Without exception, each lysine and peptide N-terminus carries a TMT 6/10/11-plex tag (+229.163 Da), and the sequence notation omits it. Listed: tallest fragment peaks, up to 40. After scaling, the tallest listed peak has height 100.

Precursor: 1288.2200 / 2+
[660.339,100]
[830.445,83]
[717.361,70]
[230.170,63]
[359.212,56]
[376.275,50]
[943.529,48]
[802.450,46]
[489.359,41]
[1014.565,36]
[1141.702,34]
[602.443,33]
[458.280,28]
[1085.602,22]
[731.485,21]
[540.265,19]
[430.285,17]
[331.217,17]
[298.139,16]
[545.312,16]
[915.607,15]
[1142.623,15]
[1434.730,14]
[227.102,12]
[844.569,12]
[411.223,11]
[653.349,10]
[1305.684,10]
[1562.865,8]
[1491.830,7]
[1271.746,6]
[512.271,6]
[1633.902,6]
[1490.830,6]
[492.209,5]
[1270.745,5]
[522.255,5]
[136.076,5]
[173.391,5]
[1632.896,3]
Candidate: EVSDGIIAAGYEPEALEILK
Probability correct: 99%
Modifications: only the fixed ones
Formula: C111[13C]8H193N23[15N]2O37
Theoretical neutral mass: 2574.4198 Da
Mass error: +2.2 ppm
Share of listed intensity explained: 97%
Bonds covered: 18 of 19
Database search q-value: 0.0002
Ions assigned: immonium Y 136.076, EP internal 227.102, intact tag 230.170, PEA internal 298.139, a_1 331.217, b_1 359.212, y_1 376.275, PEAL internal 411.223, a_2 430.285, b_2 458.280, y_2 489.359, PEALE internal 540.265, b_3 545.312, y_3 602.443, PEALEI internal 653.349, b_4 660.339, b_5 717.361, y_4 731.485, a_6 802.450, b_6 830.445, y_5 844.569, y_6 915.607, b_7 943.529, b_8 1014.565, b_9 1085.602, y_8 1141.702, b_10 1142.623, y_9 1270.745, y_9 M+1 1271.746, b_11 1305.684, b_12 1434.730, y_11 1490.830, y_11 M+1 1491.830, y_13 1632.896, y_13 M+1 1633.902

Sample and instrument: Species sampled: Drosophila melanogaster. Cleaved with trypsin. Spectra were acquired by HCD fragmentation; the instrument was Orbitrap Fusion.